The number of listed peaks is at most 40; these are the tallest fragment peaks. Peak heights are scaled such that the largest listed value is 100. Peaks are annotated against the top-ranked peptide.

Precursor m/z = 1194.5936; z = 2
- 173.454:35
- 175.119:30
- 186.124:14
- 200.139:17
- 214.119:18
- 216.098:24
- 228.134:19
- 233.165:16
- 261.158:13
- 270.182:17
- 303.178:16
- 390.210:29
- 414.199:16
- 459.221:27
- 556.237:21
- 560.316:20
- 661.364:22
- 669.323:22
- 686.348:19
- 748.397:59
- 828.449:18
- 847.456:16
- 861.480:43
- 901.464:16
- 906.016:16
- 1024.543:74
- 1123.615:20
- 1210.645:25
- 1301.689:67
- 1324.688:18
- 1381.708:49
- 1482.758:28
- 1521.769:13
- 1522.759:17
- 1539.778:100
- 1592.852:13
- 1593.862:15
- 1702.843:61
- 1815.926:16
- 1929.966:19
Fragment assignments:
* 175.119 = y1 +R
* 303.178 = y3 +GA
* 390.210 = y4 +S
* 560.316 = y6 +GI
* 661.364 = y7 +T
* 748.397 = y8 +S
* 861.480 = y9 +L
* 1024.543 = y10 +Y
* 1123.615 = y11 +V
* 1210.645 = y12 +S
* 1324.688 = y13 +N
* 1381.708 = y14 +G
* 1482.758 = y15 +T
* 1539.778 = y16 +G
* 1702.843 = y17 +Y
* 1815.926 = y18 +L
* 1929.966 = y19 +N
* 459.221 = b5
* 686.348 = b7 +NL
* 1521.769 = y16-H2O
* 1522.759 = y16-NH3
* 556.237 = b6-NH3
* 669.323 = b7-NH3
* 186.124 = int. NV-CO
* 200.139 = int. NL-CO
* 214.119 = int. NV
* 216.098 = int. TN
* 228.134 = int. NL
Top hit: GSTNVNLYGTGNSVYLSTGISGAR
Reliability: confident
Formula: C101H162N30O37; Bonds covered: 17 of 23; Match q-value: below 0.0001; Protein match: Autotransporter domain-containing protein (HMPREF0397_1414, D5RDX9); Residues: 501-524; Taxon: Fusobacterium nucleatum; Neutral mass: 2387.173 Da; Residues whose order the peaks leave open: G1-V5, G19-I20, G22-A23

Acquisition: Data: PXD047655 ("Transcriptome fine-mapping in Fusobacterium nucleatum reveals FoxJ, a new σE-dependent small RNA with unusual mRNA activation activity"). Taxon: Fusobacterium nucleatum subsp. nucleatum ATCC 23726. Experimental condition: strain: ATCC 23726; material: cells; genome: NZ_CP028109.1. Cleaved with trypsin. For these measurements the instrument was Orbitrap Fusion and fragmentation was done by HCD.